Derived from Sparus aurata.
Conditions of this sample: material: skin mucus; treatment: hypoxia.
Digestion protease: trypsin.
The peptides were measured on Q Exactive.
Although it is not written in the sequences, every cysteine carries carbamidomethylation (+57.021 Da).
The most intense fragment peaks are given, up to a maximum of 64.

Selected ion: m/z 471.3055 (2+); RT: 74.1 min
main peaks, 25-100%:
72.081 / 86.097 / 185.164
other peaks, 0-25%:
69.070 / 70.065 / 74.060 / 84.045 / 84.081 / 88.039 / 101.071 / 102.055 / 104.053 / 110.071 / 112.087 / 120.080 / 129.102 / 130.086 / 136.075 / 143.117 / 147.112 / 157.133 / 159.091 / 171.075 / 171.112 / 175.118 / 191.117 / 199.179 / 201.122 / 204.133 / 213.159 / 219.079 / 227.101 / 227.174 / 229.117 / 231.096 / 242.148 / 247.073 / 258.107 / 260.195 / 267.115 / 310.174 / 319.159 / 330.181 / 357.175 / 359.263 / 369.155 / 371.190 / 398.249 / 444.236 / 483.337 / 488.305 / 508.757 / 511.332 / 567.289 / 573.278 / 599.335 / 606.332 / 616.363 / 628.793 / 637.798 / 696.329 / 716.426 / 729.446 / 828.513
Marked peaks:
147.112 y1+
260.195 y2+
359.263 y3+
488.305 y4+
616.363 y5+
729.446 y6+
828.513 y7+
213.159 b2+
129.102 y1-H2O+
130.086 y1-NH3+
599.335 y5-NH3+
185.164 a2+
201.122 int EV-CO
229.117 int EV
242.148 int IQ
258.107 int QE
357.175 int QEV
371.190 int IQE
72.081 immonium V
84.045 immonium E-H2O
84.081 immonium K-NH3
86.097 immonium L/I
101.071 immonium Q
102.055 immonium E
Proposed peptide: IVIQEVLK [almost certain]
Modifications: none
Chemical formula: C44H80N10O12
Precursor error: +0.8 ppm
Cleavages seen: 7 of 7
Species: Sparus aurata
Order not shown by the fragments: none